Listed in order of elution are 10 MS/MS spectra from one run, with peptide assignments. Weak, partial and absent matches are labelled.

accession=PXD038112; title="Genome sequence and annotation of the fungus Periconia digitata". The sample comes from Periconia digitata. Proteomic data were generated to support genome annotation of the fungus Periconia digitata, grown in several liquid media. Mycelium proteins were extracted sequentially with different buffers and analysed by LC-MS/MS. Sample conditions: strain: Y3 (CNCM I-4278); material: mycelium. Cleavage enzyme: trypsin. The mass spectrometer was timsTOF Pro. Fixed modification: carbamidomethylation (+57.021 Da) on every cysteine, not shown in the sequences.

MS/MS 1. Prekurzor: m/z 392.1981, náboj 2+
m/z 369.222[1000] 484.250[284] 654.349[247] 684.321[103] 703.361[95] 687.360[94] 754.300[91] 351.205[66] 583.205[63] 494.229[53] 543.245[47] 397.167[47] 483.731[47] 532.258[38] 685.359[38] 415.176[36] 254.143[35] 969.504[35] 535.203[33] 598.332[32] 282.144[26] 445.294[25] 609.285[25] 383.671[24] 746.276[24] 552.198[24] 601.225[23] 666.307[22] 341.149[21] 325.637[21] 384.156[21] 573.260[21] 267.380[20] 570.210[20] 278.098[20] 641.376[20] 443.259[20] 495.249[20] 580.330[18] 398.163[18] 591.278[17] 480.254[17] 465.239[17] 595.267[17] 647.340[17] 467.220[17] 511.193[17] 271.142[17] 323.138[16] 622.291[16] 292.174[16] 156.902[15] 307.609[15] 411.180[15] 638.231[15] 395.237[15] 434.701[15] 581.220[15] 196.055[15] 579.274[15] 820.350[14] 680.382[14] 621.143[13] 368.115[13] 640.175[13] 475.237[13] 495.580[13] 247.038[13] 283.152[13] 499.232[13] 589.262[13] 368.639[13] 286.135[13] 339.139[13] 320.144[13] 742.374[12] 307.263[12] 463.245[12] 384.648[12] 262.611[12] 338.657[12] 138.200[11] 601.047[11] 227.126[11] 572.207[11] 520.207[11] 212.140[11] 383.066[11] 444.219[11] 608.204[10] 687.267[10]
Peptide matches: {"EGIDPPR": "45%"}
Marked peaks: y3 = 369.22, y4 = 484.25, y6 = 654.35, b4 = 415.18, b6 = 609.29, y4-NH3 = 467.22, b3-H2O = 282.14, b4-H2O = 397.17, b5-H2O = 494.23, b6-H2O = 591.28

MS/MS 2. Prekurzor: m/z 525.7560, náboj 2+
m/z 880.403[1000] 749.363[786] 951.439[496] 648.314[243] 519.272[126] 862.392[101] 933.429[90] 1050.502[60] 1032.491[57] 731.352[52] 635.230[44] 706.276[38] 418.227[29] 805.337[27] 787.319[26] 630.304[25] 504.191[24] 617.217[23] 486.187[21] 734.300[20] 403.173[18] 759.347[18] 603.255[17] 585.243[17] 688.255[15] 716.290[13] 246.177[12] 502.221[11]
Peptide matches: no confident match

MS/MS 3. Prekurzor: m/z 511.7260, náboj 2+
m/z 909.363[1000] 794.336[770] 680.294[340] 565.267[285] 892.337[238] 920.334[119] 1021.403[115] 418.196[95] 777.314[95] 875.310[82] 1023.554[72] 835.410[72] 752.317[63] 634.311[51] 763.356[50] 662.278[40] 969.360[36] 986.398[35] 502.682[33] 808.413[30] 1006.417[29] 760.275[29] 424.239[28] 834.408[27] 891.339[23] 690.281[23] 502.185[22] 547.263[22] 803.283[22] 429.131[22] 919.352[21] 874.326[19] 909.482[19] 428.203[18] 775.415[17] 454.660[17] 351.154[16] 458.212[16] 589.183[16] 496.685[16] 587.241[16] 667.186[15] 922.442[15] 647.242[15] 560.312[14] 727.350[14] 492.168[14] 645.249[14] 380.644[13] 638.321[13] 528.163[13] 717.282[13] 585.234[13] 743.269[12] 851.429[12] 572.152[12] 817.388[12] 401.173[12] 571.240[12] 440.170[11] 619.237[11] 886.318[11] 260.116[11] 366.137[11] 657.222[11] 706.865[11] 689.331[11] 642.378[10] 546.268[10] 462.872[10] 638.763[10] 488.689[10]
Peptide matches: {"LDNDFNER": "95%"}
Theoretical neutral mass: 1021.4465 Da | Cleavages seen: 4 of 7 | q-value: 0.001 | Protein: Protein transport protein SEC24 (PDIGIT_LOCUS8066, A0A9W4UHI9) | Protein's organism: Periconia digitata
Marked peaks: y4 = 565.27, y5 = 680.29, y6 = 794.34, y7 = 909.36, y3-NH3 = 401.17, y4-H2O = 547.26, y5-H2O = 662.28, y6-NH3 = 777.31, y7-NH3 = 892.34, b4-H2O = 440.17, b5-H2O = 587.24

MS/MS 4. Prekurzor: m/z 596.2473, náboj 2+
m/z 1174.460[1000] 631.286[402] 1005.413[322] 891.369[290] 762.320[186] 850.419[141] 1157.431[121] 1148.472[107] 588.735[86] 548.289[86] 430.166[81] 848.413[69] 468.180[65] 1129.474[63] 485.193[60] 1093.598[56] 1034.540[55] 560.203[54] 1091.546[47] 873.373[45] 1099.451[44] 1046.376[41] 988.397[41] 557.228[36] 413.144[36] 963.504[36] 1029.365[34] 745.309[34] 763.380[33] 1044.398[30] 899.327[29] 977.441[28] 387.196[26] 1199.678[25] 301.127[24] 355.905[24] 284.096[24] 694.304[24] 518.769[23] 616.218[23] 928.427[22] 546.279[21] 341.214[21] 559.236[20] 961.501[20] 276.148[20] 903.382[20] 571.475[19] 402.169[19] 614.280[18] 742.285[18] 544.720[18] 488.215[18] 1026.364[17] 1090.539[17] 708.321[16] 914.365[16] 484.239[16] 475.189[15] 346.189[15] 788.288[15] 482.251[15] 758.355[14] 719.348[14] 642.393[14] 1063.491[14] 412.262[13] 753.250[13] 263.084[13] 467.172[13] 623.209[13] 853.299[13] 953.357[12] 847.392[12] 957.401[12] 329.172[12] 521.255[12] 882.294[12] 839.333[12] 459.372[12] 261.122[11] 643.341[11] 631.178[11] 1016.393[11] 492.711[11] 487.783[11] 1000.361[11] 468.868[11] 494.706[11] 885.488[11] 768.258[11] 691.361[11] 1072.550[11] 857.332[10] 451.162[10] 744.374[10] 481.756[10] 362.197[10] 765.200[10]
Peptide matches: {"WNEMPEEEK": "65%"}
Marked peaks: y2 = 276.15, y5 = 631.29, y6 = 762.32, y7 = 891.37, y8 = 1005.41, b2 = 301.13, b3 = 430.17, y6-NH3 = 745.31, y8-NH3 = 988.40, b2-NH3 = 284.10, b3-NH3 = 413.14, b7-NH3 = 899.33, a3 = 402.17

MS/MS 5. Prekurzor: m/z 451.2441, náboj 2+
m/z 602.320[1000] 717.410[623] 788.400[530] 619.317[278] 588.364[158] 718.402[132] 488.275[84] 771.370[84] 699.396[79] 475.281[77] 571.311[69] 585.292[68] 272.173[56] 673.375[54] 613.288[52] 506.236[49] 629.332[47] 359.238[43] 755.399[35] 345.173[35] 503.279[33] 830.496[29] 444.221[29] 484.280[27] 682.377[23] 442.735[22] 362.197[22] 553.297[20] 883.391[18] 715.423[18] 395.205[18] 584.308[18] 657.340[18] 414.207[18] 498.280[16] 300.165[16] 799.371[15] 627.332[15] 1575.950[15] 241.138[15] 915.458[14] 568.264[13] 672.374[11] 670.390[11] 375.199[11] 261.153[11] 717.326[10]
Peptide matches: {"LWNEALR": "65%"}
Marked peaks: y3 = 359.24, y4 = 488.28, y5 = 602.32, y6 = 788.40, b2 = 300.17, b3 = 414.21, y5-H2O = 584.31, y5-NH3 = 585.29, y6-NH3 = 771.37, a2 = 272.17, precursor-NH3++ = 442.74

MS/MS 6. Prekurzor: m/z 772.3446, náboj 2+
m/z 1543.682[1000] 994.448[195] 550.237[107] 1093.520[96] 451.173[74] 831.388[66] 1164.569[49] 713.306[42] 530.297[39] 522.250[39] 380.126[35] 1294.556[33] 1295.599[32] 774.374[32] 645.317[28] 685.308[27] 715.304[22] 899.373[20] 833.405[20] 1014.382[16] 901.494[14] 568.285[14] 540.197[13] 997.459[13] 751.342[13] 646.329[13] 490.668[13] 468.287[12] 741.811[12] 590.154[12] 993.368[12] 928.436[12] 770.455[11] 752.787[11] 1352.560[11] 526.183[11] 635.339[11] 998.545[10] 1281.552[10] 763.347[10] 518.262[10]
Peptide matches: no reliable match

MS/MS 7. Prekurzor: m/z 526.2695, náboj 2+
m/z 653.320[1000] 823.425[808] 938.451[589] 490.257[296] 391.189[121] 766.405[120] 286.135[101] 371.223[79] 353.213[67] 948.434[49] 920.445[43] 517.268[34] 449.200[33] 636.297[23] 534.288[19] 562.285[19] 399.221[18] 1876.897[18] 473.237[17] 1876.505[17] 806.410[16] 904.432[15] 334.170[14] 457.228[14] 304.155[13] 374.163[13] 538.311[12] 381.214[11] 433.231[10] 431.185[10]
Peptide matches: {"AVDVYIDEK": "25%"}
Marked peaks: y3 = 391.19, y5++ = 334.17, y6 = 766.41, b3 = 286.14, y3-NH3 = 374.16, precursor-H2O++ = 517.27

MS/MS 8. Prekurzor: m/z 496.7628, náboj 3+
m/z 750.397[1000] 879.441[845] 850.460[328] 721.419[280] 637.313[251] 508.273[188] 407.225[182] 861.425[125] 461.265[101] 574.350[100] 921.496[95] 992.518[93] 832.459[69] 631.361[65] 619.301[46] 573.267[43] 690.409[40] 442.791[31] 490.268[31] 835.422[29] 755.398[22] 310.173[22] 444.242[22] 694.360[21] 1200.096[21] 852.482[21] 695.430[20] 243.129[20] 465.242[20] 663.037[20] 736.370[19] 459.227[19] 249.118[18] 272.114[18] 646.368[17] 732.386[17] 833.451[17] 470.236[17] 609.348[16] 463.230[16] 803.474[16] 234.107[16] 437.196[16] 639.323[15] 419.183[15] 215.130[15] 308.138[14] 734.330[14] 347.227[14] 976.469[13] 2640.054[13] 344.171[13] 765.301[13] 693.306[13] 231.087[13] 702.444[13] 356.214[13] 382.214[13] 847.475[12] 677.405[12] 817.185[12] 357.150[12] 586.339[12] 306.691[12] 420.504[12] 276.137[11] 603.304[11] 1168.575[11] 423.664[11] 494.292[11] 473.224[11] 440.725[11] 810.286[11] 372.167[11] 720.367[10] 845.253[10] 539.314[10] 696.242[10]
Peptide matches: unidentified

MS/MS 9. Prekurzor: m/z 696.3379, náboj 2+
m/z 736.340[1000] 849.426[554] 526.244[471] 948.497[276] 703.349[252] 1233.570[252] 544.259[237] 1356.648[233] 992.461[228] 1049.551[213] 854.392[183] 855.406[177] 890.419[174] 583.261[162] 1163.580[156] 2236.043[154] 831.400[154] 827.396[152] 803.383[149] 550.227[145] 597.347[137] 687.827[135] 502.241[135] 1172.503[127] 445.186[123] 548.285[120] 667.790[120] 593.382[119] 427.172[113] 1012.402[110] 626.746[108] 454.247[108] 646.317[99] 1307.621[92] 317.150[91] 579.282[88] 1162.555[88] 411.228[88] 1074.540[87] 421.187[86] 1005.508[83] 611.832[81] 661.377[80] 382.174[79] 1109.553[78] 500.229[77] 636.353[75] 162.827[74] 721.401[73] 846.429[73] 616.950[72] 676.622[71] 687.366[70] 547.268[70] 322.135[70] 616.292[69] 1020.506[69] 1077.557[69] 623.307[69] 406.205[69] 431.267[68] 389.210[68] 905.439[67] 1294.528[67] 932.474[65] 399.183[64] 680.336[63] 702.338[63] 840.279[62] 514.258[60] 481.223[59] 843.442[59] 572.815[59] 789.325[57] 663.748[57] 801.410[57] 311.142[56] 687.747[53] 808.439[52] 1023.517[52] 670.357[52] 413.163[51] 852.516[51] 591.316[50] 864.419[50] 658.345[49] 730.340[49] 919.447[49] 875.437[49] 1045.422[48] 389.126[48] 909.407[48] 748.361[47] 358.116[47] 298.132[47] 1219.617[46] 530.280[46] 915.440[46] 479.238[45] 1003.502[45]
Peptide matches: {"TQGLSDEIAAMQK": "70%"}
Marked peaks: y3 = 406.21, y5 = 548.29, y6 = 661.38, y8 = 905.44, y9 = 992.46, y11 = 1162.56, b9 = 915.44, precursor-NH3++ = 687.83
Probable second peptide in the scan: DDITVLGTASADSK [z=2] - b5 = 544.26, y9 = 849.43, y10 = 948.50, y11 = 1049.55

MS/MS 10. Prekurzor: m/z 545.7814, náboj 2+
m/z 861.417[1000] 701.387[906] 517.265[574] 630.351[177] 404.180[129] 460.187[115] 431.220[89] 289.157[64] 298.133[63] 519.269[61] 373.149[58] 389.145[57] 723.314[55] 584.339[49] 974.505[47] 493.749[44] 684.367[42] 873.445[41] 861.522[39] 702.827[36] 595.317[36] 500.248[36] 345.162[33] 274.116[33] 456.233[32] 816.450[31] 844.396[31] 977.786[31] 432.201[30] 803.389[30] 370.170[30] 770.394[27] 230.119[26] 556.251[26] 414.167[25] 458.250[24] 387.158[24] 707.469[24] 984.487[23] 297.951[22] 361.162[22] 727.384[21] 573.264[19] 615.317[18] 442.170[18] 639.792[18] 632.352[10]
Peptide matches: unassigned